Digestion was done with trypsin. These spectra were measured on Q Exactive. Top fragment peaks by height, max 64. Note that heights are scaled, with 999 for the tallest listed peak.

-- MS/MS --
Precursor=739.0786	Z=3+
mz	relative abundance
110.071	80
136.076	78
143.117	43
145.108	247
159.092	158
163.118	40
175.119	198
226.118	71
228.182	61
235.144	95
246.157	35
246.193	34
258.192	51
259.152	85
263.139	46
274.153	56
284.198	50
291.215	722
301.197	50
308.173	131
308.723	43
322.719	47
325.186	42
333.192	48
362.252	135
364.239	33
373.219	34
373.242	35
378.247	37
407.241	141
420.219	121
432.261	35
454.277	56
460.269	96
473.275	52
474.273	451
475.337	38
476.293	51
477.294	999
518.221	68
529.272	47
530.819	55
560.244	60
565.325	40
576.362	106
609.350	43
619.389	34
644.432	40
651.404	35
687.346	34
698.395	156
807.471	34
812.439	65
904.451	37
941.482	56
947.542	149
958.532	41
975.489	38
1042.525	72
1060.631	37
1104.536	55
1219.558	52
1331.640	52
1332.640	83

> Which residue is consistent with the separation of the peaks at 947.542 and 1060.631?
The residue matching the gap of 113.089 is leucine or isoleucine (L/I), residue mass 113.084.

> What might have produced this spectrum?
1) [iTRAQ4plex]-K[iTRAQ4plex]QVTSDLLTENPQVAQR | 99%

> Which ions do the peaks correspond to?
145.11: intact tag; 175.12: y1; 322.72: b3 2+; 325.19: internal PQV; 364.24: b4-H2O 2+; 373.24: b4 2+; 473.28: y4; 474.27: b6 2+; 530.82: b7 2+; 644.43: b3; 698.40: y6; 812.44: y7; 941.48: y8; 947.54: b6; 1042.53: y9; 1060.63: b7

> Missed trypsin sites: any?
1; cleavage was missed after K1.